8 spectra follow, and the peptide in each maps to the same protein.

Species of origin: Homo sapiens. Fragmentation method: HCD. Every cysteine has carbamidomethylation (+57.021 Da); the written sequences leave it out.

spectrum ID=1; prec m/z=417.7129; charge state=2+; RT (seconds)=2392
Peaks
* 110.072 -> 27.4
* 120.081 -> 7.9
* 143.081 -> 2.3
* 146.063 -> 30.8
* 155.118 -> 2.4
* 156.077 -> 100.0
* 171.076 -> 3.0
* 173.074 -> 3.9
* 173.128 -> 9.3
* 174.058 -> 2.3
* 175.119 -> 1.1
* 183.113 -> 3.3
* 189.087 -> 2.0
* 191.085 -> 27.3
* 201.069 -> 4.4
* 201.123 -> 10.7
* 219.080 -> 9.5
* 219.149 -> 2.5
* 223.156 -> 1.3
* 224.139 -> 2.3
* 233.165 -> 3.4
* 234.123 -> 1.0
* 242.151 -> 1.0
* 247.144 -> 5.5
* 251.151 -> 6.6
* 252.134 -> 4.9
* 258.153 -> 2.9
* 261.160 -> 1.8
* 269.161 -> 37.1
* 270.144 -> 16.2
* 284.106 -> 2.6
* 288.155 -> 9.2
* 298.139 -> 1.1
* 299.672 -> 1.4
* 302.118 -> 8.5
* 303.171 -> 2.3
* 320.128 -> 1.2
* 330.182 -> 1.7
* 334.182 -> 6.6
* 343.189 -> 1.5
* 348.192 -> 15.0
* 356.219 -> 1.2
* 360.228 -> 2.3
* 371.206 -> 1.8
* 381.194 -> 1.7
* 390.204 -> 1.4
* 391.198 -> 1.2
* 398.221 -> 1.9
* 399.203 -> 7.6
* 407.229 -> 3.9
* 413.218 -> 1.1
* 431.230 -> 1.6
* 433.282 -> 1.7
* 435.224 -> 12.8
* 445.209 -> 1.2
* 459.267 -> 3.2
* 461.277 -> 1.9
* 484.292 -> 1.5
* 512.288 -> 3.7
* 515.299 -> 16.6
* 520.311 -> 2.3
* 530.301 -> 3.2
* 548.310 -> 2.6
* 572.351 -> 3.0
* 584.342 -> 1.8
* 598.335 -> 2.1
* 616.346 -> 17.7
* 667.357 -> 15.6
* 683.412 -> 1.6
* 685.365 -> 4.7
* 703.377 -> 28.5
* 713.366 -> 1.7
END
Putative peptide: MSTVFLH
P(correct): 95%
Fragment annotation: y1 = 156.077, y2 = 269.161, y6 = 703.377, Imm-H = 110.072, a2 = 191.085, y5 = 616.346, y4 = 515.299, int STV-H2O = 270.144, int TVF = 348.192, int STVF = 435.224, int TV = 201.123, b2 = 219.080, int TV-CO = 173.128, int STV = 288.155, b3-H2O = 302.118, Imm-F = 120.081, y2-H2O = 251.151, int VF = 247.144, y6-H2O = 685.365, b2-H2O = 201.069, int FL-CO = 233.165, int TV-H2O = 183.113, int ST-H2O = 171.076, y4++ = 258.153, int VF-CO = 219.149, int VFL = 360.228, y5-H2O = 598.335, int ST = 189.087, y3-H2O = 398.221, int TVFL = 461.277, int FL = 261.160, int TVF-H2O = 330.182, y6-H2O++ = 343.189, y5-H2O++ = 299.672, b3 = 320.128

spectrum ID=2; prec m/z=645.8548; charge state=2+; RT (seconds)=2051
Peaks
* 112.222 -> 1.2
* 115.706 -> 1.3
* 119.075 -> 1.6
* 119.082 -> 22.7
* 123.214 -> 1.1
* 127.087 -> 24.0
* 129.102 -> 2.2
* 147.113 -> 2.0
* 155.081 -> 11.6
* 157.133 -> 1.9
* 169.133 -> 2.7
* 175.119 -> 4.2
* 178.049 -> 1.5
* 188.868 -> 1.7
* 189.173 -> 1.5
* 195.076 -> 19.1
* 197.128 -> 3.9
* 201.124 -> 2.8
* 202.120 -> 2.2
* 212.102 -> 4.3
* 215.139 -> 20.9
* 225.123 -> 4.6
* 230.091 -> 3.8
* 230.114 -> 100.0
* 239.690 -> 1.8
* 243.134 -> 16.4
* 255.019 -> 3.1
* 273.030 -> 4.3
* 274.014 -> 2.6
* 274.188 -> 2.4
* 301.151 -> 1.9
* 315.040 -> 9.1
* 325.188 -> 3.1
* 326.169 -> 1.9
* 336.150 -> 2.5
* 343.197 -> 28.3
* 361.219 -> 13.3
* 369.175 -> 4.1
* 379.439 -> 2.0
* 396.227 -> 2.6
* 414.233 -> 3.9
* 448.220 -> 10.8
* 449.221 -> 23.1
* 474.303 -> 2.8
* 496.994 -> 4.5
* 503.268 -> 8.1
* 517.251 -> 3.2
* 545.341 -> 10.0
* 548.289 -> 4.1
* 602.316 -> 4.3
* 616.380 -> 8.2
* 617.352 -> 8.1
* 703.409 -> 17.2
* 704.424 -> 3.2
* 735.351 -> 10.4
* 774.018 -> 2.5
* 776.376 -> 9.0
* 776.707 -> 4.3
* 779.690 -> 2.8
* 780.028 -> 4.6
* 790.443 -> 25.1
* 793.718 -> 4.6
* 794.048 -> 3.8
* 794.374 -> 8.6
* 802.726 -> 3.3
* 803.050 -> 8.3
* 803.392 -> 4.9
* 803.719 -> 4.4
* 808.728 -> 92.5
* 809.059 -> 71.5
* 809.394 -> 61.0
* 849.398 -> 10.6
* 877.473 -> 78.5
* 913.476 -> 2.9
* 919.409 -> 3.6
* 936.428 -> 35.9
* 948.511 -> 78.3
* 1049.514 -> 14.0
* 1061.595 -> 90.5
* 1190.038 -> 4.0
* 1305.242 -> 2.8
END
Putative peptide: TQLASSSAAISVR
P(correct): 99%
Fragment annotation: b2 = 230.114, y11 = 1061.595, y9 = 877.473, y10 = 948.511, b3 = 343.197, y8 = 790.443, y7 = 703.409, y3 = 361.219, y5 = 545.341, y6 = 616.380, b2-H2O = 212.102, y1 = 175.119, b4 = 414.233, b3-H2O = 325.188, int IS = 201.124, y4 = 474.303, b4-H2O = 396.227, y2 = 274.188, a2 = 202.120, b3-NH3 = 326.169

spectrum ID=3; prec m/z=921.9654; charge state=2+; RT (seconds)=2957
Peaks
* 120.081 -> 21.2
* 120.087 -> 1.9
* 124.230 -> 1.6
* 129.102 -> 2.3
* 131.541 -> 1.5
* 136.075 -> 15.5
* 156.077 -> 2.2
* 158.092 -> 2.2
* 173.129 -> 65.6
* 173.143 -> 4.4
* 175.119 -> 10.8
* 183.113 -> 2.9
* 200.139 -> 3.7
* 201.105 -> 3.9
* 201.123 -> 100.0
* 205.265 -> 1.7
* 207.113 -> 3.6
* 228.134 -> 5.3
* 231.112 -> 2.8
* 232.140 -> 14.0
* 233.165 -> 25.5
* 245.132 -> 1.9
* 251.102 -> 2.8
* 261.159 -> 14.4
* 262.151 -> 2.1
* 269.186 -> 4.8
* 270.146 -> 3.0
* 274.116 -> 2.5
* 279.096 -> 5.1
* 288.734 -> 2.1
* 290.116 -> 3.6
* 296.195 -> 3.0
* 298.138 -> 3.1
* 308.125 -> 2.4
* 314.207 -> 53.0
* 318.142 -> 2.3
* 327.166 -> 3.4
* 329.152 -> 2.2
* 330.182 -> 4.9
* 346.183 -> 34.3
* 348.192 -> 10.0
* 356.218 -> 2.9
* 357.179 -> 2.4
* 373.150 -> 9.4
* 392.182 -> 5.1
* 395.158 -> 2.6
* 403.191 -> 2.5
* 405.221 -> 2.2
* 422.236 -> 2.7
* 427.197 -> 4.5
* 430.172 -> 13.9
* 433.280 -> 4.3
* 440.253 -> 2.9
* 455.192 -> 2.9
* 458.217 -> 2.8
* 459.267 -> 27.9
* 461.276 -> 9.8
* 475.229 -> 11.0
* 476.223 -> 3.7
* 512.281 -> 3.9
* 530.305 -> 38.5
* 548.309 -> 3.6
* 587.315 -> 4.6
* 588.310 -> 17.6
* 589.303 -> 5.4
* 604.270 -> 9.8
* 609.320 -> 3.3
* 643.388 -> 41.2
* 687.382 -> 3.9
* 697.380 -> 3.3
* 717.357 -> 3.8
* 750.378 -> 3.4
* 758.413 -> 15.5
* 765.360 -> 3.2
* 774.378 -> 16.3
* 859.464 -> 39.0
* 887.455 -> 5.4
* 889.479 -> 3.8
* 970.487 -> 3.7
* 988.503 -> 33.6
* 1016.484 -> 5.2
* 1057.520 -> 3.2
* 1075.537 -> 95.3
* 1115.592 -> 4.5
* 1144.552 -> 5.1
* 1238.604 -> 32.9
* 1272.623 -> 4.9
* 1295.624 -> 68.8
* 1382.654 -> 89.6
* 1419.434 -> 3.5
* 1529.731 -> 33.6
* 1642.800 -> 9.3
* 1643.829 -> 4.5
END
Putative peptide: TVLFSGYSETDLALNGR
P(correct): 99%
Fragment annotation: b2 = 201.123, y10 = 1075.537, y13 = 1382.654, y12 = 1295.624, a2 = 173.129, b3 = 314.207, y6 = 643.388, y8 = 859.464, y5 = 530.305, y3 = 346.183, y9 = 988.503, y14 = 1529.731, y11 = 1238.604, y4 = 459.267, int LF-CO = 233.165, Imm-F = 120.081, Imm-Y = 136.075, y7 = 758.413, int LF = 261.159, y2 = 232.140, y1 = 175.119, int LFS = 348.192, b4 = 461.276, y15 = 1642.800, int LN = 228.134, int LFS-H2O = 330.182, b6-H2O = 587.315, a4 = 433.280, int LN-CO = 200.139, y9-H2O = 970.487, int SGY-H2O = 290.116, b5 = 548.309, b7-H2O = 750.378, y14++ = 765.360, y10-H2O = 1057.520, b3-H2O = 296.195, b2-H2O = 183.113, int FSGY = 455.192, int YS = 251.102, int SGYS = 395.158, int SGY = 308.125, y1-NH3 = 158.092

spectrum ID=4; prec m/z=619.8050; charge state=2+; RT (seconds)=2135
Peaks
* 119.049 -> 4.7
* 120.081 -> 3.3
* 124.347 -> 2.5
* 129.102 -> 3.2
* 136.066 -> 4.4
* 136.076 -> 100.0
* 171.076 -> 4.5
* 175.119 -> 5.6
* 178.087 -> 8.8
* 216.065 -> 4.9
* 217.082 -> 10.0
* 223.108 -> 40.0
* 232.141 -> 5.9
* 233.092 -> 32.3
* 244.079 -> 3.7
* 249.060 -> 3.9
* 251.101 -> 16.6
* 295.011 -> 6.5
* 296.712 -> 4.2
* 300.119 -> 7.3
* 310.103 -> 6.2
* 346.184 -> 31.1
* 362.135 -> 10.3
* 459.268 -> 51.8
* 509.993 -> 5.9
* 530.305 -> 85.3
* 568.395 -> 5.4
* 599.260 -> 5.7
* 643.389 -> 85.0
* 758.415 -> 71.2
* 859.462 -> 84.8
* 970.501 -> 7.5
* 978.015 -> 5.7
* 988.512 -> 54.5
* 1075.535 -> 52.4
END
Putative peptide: YSETDLALNGR
P(correct): 99%
Fragment annotation: Imm-Y = 136.076, y5 = 530.305, y6 = 643.389, y8 = 859.462, y7 = 758.415, y9 = 988.512, y10 = 1075.535, y4 = 459.268, a2 = 223.108, b2-H2O = 233.092, y3 = 346.184, b2 = 251.101, b3-H2O = 362.135, int SE = 217.082, y9-H2O = 970.501, y2 = 232.141, y1 = 175.119

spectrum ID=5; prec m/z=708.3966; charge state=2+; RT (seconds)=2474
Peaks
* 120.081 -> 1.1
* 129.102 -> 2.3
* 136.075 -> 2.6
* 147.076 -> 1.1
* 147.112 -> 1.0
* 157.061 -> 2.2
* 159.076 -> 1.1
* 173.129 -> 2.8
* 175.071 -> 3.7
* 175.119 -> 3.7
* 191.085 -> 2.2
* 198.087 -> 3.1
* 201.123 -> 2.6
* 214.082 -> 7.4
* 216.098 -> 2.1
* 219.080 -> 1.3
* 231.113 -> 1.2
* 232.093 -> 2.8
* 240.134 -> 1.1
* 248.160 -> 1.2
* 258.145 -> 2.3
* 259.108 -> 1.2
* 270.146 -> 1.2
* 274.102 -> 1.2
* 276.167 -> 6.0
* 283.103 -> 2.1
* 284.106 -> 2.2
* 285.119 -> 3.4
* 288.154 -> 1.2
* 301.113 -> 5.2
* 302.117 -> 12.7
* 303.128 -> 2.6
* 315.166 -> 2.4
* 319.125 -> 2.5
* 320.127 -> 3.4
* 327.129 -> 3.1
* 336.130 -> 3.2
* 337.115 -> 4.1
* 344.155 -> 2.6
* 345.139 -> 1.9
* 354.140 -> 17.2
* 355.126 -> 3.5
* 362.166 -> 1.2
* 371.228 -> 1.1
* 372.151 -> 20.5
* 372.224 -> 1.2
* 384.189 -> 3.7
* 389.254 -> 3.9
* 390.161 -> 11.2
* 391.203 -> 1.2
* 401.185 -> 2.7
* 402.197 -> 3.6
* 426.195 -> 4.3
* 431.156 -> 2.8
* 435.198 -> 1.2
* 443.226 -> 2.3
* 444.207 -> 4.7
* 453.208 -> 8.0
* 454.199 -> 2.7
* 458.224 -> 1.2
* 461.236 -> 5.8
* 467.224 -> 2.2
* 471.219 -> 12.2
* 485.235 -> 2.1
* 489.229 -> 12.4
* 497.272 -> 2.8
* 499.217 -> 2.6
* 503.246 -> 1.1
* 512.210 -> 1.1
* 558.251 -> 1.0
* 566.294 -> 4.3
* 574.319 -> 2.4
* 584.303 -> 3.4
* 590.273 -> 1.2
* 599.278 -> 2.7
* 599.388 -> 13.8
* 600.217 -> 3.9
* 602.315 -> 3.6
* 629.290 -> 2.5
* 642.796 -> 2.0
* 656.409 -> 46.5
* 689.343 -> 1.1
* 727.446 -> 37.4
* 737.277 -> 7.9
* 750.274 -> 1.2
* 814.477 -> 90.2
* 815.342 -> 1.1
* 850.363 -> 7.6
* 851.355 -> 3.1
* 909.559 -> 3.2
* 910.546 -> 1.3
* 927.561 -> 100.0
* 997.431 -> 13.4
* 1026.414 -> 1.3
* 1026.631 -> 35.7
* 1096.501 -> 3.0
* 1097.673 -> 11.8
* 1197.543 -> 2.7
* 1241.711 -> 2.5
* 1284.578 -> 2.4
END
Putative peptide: SSGSAVLSAGPIITR
P(correct): 99%
Fragment annotation: y9 = 927.561, y8 = 814.477, y6 = 656.409, y7 = 727.446, y10 = 1026.631, b5-H2O = 372.151, y5 = 599.388, b6 = 489.229, b6-H2O = 471.219, y11 = 1097.673, b5 = 390.161, b3-H2O = 214.082, y2 = 276.167, a6 = 461.236, b4-H2O = 301.113, y3 = 389.254, y1 = 175.119, b2 = 175.071, b7 = 602.315, b7-H2O = 584.303, y9-H2O = 909.559, int GSA-H2O = 198.087, b3 = 232.093, int LS-CO = 173.129, int SGSA = 303.128, int LS = 201.123, y13 = 1241.711, b4 = 319.125, int GSAV = 315.166, a7 = 574.319, int SAV = 258.145, b2-H2O = 157.061, int GSA = 216.098, y3-NH3 = 372.224, a5 = 362.166, int SAV-H2O = 240.134, int SA = 159.076, int SAVL = 371.228, b8 = 689.343, a2 = 147.076

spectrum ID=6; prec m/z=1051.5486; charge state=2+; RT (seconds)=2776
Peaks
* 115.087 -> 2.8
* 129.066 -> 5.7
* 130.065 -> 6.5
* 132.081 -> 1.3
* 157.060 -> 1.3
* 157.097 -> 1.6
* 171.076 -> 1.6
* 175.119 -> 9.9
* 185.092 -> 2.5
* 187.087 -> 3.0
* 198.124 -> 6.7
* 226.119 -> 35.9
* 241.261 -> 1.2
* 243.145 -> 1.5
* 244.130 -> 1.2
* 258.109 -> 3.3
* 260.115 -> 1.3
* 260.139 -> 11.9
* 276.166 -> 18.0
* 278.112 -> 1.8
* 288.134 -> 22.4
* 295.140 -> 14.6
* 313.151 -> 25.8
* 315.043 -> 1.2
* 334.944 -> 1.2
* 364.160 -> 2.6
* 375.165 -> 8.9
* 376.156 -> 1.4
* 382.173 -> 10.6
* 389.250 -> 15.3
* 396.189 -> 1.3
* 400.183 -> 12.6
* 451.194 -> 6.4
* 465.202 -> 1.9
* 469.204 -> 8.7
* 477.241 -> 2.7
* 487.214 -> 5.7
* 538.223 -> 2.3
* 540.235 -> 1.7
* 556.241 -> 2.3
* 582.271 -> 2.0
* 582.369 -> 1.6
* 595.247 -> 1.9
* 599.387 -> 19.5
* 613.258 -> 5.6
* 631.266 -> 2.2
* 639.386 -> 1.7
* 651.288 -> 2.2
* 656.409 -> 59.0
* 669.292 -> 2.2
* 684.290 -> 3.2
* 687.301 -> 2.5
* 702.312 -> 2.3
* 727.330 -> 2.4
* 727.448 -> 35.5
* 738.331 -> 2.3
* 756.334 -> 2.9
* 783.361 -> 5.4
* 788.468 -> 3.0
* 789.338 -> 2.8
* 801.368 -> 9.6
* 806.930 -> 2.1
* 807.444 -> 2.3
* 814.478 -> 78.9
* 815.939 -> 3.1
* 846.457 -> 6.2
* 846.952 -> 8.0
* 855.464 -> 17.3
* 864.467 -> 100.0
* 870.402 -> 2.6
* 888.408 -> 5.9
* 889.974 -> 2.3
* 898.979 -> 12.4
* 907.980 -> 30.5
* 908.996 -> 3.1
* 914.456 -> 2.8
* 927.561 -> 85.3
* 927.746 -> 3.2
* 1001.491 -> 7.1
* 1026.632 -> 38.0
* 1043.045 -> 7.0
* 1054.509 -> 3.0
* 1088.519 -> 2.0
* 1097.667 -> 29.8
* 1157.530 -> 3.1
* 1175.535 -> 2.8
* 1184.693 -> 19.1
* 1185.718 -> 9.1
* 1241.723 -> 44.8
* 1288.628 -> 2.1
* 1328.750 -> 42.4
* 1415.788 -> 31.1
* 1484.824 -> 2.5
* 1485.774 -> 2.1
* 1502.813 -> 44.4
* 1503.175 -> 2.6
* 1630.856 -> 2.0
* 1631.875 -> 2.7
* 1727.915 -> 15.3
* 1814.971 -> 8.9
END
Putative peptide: TWSPQSSSGSAVLSAGPIITR
P(correct): 99%
Fragment annotation: y18++ = 864.467, y9 = 927.561, y8 = 814.478, y6 = 656.409, y13 = 1241.723, y16 = 1502.813, y14 = 1328.750, y10 = 1026.632, int PQ = 226.119, y7 = 727.448, y15 = 1415.788, y19++ = 907.980, y11 = 1097.667, int SPQ = 313.151, b2 = 288.134, y5 = 599.387, y12 = 1184.693, y2 = 276.166, y18-H2O++ = 855.464, y18 = 1727.915, y3 = 389.250, int SPQ-H2O = 295.140, int SPQS = 400.183, y19-H2O++ = 898.979, a2 = 260.139, y1 = 175.119, y19 = 1814.971, b3 = 375.165, precursor-NH3++ = 1043.045, int PQ-CO = 198.124, int PQSSS = 487.214, int AG = 129.066, y17++ = 815.939, b12-H2O = 1157.530, b7-H2O = 756.334, b12 = 1175.535, b6 = 687.301, int SP = 185.092, b6-H2O = 669.292, y17-H2O++ = 806.930, y16-NH3 = 1485.774, b13 = 1288.628, y17 = 1630.856, b5-H2O = 582.271, y6-NH3 = 639.386, int SP-CO = 157.097

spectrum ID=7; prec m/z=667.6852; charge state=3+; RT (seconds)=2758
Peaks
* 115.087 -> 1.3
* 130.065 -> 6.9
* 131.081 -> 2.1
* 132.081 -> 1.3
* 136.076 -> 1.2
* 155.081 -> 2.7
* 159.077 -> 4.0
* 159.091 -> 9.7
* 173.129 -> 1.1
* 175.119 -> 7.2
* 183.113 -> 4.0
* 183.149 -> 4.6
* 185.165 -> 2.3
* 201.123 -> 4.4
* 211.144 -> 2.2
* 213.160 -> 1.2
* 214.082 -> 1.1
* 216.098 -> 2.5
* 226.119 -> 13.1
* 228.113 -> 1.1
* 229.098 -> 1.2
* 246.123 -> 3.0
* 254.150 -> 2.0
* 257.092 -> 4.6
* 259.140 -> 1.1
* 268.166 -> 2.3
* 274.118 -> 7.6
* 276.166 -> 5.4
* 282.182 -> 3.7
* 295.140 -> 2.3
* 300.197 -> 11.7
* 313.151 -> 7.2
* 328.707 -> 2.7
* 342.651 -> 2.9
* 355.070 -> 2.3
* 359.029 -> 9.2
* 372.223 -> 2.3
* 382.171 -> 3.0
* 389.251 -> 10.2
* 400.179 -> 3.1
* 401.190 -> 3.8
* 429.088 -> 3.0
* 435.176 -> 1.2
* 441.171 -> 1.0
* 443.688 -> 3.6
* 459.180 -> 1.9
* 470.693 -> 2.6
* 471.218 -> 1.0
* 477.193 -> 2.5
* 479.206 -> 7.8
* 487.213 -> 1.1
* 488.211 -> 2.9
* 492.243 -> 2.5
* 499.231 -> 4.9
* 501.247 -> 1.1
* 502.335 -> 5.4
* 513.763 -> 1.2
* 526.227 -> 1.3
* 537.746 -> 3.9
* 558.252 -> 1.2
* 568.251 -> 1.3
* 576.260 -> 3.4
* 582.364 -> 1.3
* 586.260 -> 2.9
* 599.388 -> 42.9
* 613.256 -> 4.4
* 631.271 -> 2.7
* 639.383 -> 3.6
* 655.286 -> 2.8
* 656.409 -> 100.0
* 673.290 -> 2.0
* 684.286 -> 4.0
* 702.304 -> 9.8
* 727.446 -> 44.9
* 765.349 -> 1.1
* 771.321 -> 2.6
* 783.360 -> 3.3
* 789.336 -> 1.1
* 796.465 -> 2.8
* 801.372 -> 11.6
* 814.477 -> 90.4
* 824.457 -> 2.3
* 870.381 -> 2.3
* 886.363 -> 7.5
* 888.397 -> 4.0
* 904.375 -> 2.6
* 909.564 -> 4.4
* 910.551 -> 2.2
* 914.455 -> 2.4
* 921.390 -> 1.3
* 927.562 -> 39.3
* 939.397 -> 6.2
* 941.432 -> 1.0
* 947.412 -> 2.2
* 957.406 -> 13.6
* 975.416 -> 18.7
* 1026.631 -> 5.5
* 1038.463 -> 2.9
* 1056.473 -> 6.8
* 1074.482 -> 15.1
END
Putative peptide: WSPQSSSGSAVLSAGPIITR
P(correct): 99%
Fragment annotation: y6 = 656.409, y8 = 814.477, y7 = 727.446, y5 = 599.388, y9 = 927.562, b10 = 975.416, b11 = 1074.482, b10-H2O = 957.406, int PQ = 226.119, y5++ = 300.197, y3 = 389.251, Imm-W = 159.091, b2 = 274.118, b9-H2O = 886.363, int SPQ = 313.151, y1 = 175.119, b11-H2O = 1056.473, y10 = 1026.631, y4 = 502.335, y2 = 276.166, b4 = 499.231, int PI-CO = 183.149, int LS = 201.123, int LS-H2O = 183.113, int SA = 159.077, y6-NH3 = 639.383, int SPQS = 400.179, a2 = 246.123, b5 = 586.260, y8-H2O = 796.465, b6-H2O = 655.286, int GP = 155.081, y6++ = 328.707, b9 = 904.375, int QS = 216.098, int GPI = 268.166, y3-NH3 = 372.223, int VL-CO = 185.165, int SPQ-H2O = 295.140, int PI = 211.144, int SA-CO = 131.081, b6 = 673.290, b5-H2O = 568.251, y5-NH3 = 582.364, int VL = 213.160, y2-NH3 = 259.140, int PQSSS = 487.213, int LS-CO = 173.129

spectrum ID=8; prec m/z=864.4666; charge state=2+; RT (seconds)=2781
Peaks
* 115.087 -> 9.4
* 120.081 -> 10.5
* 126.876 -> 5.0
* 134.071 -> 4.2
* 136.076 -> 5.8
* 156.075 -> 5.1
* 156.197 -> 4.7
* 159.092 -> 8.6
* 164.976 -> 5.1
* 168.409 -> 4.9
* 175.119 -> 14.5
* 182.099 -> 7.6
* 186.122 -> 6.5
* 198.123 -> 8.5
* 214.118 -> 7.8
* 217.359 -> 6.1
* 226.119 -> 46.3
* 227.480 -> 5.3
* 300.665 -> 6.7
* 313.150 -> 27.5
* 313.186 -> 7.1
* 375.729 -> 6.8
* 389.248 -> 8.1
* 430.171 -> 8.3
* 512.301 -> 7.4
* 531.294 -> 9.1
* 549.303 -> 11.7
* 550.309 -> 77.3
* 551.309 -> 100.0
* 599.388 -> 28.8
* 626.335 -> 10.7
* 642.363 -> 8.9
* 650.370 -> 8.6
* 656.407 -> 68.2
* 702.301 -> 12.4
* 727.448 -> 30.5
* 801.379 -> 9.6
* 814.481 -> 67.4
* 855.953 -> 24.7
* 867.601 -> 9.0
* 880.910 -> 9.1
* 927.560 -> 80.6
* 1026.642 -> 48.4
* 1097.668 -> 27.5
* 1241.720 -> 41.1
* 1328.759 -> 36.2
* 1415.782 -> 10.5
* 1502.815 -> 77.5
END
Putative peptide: PQSSSGSAVLSAGPIITR
P(correct): 99%
Fragment annotation: y9 = 927.560, y16 = 1502.815, y6 = 656.407, y8 = 814.481, y10 = 1026.642, b2 = 226.119, y13 = 1241.720, y14 = 1328.759, y7 = 727.448, y5 = 599.388, b3 = 313.150, y11 = 1097.668, precursor-NH3++ = 855.953, y1 = 175.119, b8 = 702.301, y15 = 1415.782, b9 = 801.379, a2 = 198.123, y3 = 389.248

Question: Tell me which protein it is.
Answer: Zona pellucida-like domain-containing protein 1 (ZPLD1, Q8TCW7).

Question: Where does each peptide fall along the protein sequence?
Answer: TVLFSGYSETDLALNGR (57-73), YSETDLALNGR (63-73), TQLASSSAAISVR (166-178), MSTVFLH (289-295), TWSPQSSSGSAVLSAGPIITR (326-346), WSPQSSSGSAVLSAGPIITR (327-346), PQSSSGSAVLSAGPIITR (329-346), SSGSAVLSAGPIITR (332-346).

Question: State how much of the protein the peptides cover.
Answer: Residue count: 58 covered of 415 total (14%).